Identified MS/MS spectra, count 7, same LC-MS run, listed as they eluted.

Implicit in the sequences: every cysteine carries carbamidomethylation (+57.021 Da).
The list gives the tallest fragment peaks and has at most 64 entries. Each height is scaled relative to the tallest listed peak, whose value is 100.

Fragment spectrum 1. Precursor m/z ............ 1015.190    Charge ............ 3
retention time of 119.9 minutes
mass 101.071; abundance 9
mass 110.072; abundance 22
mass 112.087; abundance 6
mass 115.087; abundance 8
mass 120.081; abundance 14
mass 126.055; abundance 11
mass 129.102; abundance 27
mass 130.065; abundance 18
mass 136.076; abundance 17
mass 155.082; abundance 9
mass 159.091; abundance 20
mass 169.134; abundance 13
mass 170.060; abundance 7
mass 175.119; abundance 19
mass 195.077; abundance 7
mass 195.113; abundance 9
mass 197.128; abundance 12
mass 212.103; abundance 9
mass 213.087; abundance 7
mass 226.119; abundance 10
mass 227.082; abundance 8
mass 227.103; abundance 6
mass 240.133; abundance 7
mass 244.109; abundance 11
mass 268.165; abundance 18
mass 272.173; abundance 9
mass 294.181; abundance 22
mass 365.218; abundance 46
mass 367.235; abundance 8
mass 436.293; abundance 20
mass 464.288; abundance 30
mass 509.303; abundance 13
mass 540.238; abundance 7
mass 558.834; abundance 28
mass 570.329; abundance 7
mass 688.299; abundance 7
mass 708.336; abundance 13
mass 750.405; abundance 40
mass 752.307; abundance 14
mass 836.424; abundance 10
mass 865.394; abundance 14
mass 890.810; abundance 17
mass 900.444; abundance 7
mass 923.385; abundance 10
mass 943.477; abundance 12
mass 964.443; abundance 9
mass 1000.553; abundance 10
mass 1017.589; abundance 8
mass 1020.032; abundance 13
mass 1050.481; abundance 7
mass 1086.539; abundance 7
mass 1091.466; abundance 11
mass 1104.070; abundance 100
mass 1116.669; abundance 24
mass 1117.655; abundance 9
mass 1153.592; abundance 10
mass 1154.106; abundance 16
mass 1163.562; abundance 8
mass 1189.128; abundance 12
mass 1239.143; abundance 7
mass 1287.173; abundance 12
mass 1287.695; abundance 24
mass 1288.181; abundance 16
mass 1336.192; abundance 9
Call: WGEPPVAVPAPQQADGNPDVPPPRPLQGR at M+1, 0.90
Modified residues: none; Backbone bonds with an ion: 12 of 28; Source protein: Chromodomain-helicase-DNA-binding protein 3 (CHD3, Q12873); Residues whose order the peaks leave open: W1-G2, P5-V6, P9-A10, P11-D15, G16-D19, P21-R24, P25-G28
Fragment assignments: Q immonium 101.071 | R-17 immonium 112.087 | W immonium 159.091 | y1 175.119 | b2 244.109 | PVA internal 268.165 | PPV internal 294.181 | PPVA internal 365.218 | PVAV internal 367.235 | PPVAV internal 464.288 | y9^2+ 509.303 | PQQAD internal 540.238 | y10^2+ 558.834 | y5 570.329 | y14^2+ 750.405 | b8 836.424 | y26^3+ 890.810 | y9-17 1000.553 | y9 1017.589 | y19^2+ 1020.032 | y21^2+ 1104.070 | y10 1116.669 | y22^2+ 1153.592 | y23^2+ 1189.128 | y25^2+ 1287.173

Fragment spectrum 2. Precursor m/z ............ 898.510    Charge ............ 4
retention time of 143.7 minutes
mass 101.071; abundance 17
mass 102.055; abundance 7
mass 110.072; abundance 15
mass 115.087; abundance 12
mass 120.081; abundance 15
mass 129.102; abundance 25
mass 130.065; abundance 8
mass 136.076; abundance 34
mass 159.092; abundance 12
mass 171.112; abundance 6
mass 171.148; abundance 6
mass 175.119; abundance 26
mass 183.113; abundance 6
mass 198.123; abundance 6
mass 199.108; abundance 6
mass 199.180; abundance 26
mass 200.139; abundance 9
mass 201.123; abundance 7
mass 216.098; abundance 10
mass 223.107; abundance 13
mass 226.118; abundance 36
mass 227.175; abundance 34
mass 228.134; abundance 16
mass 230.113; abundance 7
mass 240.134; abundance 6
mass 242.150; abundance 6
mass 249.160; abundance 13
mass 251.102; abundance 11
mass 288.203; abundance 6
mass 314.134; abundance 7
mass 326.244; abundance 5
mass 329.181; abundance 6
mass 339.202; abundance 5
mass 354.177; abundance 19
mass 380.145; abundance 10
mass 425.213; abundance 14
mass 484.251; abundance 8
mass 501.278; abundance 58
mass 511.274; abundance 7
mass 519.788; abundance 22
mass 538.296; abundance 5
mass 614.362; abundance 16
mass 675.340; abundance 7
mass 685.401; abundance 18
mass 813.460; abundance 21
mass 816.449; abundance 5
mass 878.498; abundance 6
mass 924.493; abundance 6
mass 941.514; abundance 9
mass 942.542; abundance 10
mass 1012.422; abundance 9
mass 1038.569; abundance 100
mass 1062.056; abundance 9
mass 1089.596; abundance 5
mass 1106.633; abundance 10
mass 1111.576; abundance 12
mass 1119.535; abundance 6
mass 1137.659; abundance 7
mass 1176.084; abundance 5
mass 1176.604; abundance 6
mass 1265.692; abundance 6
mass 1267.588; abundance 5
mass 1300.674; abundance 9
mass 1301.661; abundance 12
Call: LLVQTSVQAKPGHVSPLQLTNIQVPQQALPTQR at M+1, 0.90
Modified residues: none; Backbone bonds with an ion: 13 of 32; Source protein: MHC class II regulatory factor RFX1 (RFX1, P22670); Residues whose order the peaks leave open: Q4-L17, L19-N21, Q23-V24, P30-Q32
Fragment assignments: Q immonium 101.071 | H immonium 110.072 | PT-28 internal 171.112 | y1 175.119 | PQ-28 internal 198.123 | PT internal 199.108 | a2 199.180 | AK internal 200.139 | TN internal 216.098 | PQ internal 226.118 | b2 227.175 | VQ internal 228.134 | QT internal 230.113 | LQ internal 242.150 | b3 326.244 | VQT internal 329.181 | PLQ internal 339.202 | PQQ internal 354.177 | PQQA internal 425.213 | y4-17 484.251 | y4 501.278 | y9-17^2+ 511.274 | y9^2+ 519.788 | PQQAL internal 538.296 | y5 614.362 | y6 685.401 | y7 813.460 | b17^2+ 878.498 | y8-17 924.493 | y8 941.514 | b18^2+ 942.542 | y9 1038.569 | b21^2+ 1106.633 | y11 1265.692

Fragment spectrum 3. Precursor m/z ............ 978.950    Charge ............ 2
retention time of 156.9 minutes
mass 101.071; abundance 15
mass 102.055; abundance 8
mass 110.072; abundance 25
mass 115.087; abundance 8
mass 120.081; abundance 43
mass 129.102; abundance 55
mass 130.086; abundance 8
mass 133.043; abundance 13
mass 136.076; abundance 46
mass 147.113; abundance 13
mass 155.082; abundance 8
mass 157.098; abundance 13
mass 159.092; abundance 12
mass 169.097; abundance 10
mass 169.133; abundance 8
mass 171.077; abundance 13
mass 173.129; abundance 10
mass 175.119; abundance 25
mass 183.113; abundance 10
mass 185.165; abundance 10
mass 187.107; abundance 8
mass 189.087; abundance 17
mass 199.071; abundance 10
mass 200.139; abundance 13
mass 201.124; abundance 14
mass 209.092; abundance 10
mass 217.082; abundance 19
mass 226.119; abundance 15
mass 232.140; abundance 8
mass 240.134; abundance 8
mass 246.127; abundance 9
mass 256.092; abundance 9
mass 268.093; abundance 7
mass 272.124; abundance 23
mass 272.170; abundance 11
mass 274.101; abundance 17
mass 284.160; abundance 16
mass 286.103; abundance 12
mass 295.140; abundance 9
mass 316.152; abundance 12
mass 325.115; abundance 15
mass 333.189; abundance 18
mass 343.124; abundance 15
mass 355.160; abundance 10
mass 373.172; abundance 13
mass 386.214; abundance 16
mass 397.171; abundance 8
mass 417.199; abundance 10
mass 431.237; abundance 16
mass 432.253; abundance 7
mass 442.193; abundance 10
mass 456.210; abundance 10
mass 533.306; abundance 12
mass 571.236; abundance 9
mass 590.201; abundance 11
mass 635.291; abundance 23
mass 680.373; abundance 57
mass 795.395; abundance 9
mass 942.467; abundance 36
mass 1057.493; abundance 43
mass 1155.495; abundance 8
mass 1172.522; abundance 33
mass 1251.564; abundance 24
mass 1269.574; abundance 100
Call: VGDTSLDPN[Deamidated]DFDFTVTGR, 0.99
Modified residues: deamidation on N9; Backbone bonds with an ion: 14 of 17; Source protein: Methyl-CpG-binding protein 2 (MECP2, P51608); Residues whose order the peaks leave open: V1-G2, S5-D7
Fragment assignments: F immonium 120.081 | a2 129.102 | b2 157.098 | TS-18 internal 171.077 | SL-28 internal 173.129 | y1 175.119 | SL-18 internal 183.113 | TS internal 189.087 | DT-18 internal 199.071 | SL internal 201.124 | DT internal 217.082 | y2 232.140 | GDT-18 internal 256.092 | b3 272.124 | GDT internal 274.101 | SLD internal 316.152 | y3 333.189 | b4-18 355.160 | b4 373.172 | DTSL internal 417.199 | y4 432.253 | b5-18 442.193 | y5 533.306 | y11^2+ 635.291 | y6 680.373 | y7 795.395 | y8 942.467 | y9 1057.493 | y10-17 1155.495 | y10 1172.522 | y11-18 1251.564 | y11 1269.574

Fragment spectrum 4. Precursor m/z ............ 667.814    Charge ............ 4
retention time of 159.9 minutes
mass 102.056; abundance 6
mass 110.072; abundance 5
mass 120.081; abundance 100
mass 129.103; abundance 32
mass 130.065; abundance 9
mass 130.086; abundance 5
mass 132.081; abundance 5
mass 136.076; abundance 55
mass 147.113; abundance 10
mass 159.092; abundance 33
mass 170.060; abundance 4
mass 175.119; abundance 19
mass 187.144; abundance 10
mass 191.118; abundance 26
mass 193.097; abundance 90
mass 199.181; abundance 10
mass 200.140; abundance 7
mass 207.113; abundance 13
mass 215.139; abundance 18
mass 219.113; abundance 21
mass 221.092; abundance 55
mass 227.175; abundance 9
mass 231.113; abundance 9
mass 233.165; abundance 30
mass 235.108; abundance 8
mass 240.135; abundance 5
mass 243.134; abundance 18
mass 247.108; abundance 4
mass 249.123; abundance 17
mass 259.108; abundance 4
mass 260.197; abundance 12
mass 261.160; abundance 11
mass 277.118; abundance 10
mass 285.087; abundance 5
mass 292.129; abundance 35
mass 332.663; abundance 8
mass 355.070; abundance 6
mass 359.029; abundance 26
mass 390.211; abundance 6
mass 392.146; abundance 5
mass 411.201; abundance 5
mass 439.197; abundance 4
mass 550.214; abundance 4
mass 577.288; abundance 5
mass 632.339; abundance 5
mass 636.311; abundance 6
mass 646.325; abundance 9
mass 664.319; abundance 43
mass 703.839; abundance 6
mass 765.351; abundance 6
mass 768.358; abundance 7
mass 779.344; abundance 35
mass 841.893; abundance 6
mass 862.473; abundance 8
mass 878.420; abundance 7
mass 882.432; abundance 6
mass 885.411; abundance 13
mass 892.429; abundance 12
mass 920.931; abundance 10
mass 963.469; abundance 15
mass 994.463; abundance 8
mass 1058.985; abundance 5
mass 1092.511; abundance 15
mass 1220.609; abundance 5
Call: GYAFIEFASFEDAKEALN[Deamidated]SCNKR, 0.99
Modified residues: deamidation on N18; Backbone bonds with an ion: 19 of 22; Source protein: Nucleolin (NCL, P19338); Residues whose order the peaks leave open: G1-Y2, C20-K22
Fragment assignments: E immonium 102.056 | F immonium 120.081 | Y immonium 136.076 | y1 175.119 | AF-28 internal 191.118 | AK internal 200.140 | YA-28 internal 207.113 | IE-28 internal 215.139 | AF internal 219.113 | b2 221.092 | FI-28 internal 233.165 | YA internal 235.108 | IE internal 243.134 | EF-28 internal 249.123 | EF-18 internal 259.108 | FI internal 261.160 | EF internal 277.118 | b3 292.129 | y5^2+ 332.663 | FED internal 392.146 | a4 411.201 | b4 439.197 | y4 577.288 | y11^2+ 646.325 | y5 664.319 | y12^2+ 703.839 | y13^2+ 768.358 | y6 779.344 | y14^2+ 841.893 | y15^2+ 885.411 | y7 892.429 | y16^2+ 920.931 | y8 963.469 | y17^2+ 994.463 | y18^2+ 1058.985 | y9 1092.511 | y10 1220.609

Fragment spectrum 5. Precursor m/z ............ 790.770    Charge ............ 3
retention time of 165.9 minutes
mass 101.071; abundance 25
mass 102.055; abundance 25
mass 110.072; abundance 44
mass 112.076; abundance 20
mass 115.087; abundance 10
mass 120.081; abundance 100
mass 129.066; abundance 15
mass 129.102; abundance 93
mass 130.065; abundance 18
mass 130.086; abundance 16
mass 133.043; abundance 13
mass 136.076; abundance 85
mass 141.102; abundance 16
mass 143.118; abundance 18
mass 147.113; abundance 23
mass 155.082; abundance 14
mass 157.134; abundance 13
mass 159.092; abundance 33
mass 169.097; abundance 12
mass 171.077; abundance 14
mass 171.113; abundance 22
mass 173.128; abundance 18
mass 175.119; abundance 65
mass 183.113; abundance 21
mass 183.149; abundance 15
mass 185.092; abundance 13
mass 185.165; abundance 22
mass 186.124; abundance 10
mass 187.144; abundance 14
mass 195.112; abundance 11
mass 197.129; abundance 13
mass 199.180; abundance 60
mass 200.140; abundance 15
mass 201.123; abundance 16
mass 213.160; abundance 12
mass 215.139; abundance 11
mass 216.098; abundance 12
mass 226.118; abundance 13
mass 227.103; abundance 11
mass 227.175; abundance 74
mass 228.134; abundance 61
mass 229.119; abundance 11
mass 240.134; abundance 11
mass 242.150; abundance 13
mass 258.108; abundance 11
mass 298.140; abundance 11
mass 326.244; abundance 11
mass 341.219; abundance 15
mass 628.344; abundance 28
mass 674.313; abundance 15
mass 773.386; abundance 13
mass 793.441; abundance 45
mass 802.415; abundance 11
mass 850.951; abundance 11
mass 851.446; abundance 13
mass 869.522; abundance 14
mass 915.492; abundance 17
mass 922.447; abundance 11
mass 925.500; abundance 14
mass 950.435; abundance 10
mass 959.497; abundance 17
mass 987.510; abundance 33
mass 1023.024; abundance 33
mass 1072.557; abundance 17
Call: LLVAGSEDGGVQLFDISGRAPLR, 0.90
Modified residues: none; Backbone bonds with an ion: 7 of 22; Source protein: U3 small nucleolar RNA-associated protein 15 homolog (UTP15, Q8TED0); Residues whose order the peaks leave open: G5-E7, G9-D15, I16-L22
Fragment assignments: Q immonium 101.071 | E immonium 102.055 | F immonium 120.081 | y1 175.119 | a2 199.180 | AGS internal 216.098 | b2 227.175 | VAG internal 228.134 | b3 326.244 | VQL internal 341.219 | y15^2+ 793.441 | y16^2+ 850.951 | y16^2+ isotope 851.446 | y8 869.522 | y19^2+ 987.510 | y20^2+ 1023.024 | y21^2+ 1072.557

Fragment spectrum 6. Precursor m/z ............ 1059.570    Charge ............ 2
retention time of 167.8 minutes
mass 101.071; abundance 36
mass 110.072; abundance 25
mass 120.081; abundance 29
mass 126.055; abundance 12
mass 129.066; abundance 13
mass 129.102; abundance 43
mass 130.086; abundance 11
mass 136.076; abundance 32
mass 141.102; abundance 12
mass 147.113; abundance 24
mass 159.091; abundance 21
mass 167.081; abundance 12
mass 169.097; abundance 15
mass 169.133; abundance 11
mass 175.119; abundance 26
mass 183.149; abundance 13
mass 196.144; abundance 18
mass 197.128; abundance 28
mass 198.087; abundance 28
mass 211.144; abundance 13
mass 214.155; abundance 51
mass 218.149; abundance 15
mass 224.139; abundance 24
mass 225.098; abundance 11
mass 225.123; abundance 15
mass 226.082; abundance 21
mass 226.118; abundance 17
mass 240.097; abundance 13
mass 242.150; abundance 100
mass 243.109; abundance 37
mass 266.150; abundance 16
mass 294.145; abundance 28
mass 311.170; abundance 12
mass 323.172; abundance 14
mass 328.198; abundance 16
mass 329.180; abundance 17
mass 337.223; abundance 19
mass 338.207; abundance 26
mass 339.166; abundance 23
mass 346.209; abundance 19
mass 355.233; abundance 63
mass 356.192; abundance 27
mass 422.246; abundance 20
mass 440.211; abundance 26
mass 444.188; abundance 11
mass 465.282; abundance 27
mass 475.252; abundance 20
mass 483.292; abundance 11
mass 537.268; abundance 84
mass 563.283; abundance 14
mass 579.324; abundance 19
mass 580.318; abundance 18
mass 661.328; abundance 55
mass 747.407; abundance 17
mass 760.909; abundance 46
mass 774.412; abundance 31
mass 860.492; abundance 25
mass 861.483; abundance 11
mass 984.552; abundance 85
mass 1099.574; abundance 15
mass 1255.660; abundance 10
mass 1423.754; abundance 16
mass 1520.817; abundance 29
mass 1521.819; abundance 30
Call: QLLQNPPAGVDPIIWEQAK at M+1, 0.85; else QLLQN[Deamidated]PPAGVDPIIWEQAK, 0.05
Modified residues: none; Backbone bonds with an ion: 14 of 18; Source protein: Nucleoporin p54 (NUP54, Q7Z3B4); Residues whose order the peaks leave open: Q1-L2, P7-A8, G9-V10, P12-I13
Fragment assignments for the leading candidate: a1 101.071 | AG internal 129.066 | y1-18 129.102 | y1-17 130.086 | PA-28 internal 141.102 | y1 147.113 | W immonium 159.091 | PA internal 169.097 | PI-28 internal 183.149 | PI internal 211.144 | a2 214.155 | y2 218.149 | b2-18 224.139 | b2-17 225.123 | PAG internal 226.118 | b2 242.150 | QN internal 243.109 | PPA internal 266.150 | PPAG internal 323.172 | y3-18 328.198 | y3-17 329.180 | b3-18 337.223 | b3-17 338.207 | y3 346.209 | b3 355.233 | LQN internal 356.192 | PAGVD internal 440.211 | WEQ internal 444.188 | b4-18 465.282 | y4 475.252 | b4 483.292 | PPAGVD internal 537.268 | b5-18 579.324 | y5 661.328 | y14^2+ 760.909 | y6 774.412 | y8 984.552 | y9 1099.574 | y11 1255.660 | y13 1423.754 | y14 1520.817 | y14 isotope 1521.819

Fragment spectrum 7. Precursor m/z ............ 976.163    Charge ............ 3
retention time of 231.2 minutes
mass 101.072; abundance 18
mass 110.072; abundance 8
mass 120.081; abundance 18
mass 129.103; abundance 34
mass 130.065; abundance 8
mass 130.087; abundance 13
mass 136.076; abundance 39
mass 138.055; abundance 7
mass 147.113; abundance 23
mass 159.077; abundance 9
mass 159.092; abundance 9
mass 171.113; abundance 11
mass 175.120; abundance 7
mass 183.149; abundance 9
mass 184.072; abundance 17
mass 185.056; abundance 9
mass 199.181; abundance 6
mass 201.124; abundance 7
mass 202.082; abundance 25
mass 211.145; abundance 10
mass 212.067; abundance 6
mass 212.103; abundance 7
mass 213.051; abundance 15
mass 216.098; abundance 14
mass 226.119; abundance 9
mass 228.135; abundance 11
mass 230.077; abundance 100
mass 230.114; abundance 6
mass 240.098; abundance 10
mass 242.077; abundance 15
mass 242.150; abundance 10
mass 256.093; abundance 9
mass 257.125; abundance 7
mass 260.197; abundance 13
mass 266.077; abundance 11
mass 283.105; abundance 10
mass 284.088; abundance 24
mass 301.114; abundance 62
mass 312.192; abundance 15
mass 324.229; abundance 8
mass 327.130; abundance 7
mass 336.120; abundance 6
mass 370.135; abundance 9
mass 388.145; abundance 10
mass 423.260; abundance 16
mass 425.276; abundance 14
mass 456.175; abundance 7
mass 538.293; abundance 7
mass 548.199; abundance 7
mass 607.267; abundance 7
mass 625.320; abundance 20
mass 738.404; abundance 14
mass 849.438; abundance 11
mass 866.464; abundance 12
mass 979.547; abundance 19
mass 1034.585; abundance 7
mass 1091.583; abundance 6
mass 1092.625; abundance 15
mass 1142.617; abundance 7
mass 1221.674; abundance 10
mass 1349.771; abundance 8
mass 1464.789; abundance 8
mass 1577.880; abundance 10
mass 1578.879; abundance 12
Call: NDASQQTN[Deamidated]YGVAVLDKEIIQLSDYLK, 0.85; else NDASQQ[Deamidated]TNYGVAVLDKEIIQLSDYLK, 0.05
Modified residues: deamidation on N8; Backbone bonds with an ion: 17 of 25; Source protein: TRAF3-interacting JNK-activating modulator (TRAF3IP3, Q9Y228); Residues whose order the peaks leave open: N1-D2, Q5-T7, N8-V13
Fragment assignments for the leading candidate: Q immonium 101.072 | y1-18 129.103 | y1-17 130.087 | Y immonium 136.076 | y1 147.113 | AS internal 159.077 | VA internal 171.113 | LS internal 201.124 | a2 202.082 | b2-18 212.067 | QT-18 internal 212.103 | b2-17 213.051 | SQ internal 216.098 | GVA internal 228.135 | b2 230.077 | QT internal 230.114 | IQ internal 242.150 | QQ internal 257.125 | y2 260.197 | b3-18 283.105 | b3-17 284.088 | b3 301.114 | N[Deamidated]YG internal 336.120 | b4-18 370.135 | b4 388.145 | y3 423.260 | y4 538.293 | y5 625.320 | y6 738.404 | y7-17 849.438 | y7 866.464 | y8 979.547 | y19^2+ 1091.583 | y9 1092.625 | y10 1221.674 | y11 1349.771 | y12 1464.789 | y13 1577.880 | y13 isotope 1578.879

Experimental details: The material is from Homo sapiens. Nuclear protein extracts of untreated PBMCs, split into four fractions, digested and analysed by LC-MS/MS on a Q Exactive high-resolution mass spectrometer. Conditions of this sample: material: peripheral blood mononuclear cells; treatment: untreated control; extract: nuclear proteins; method: Q Exactive LC-MS/MS. Proteins were digested with trypsin. Fragmentation mode: HCD.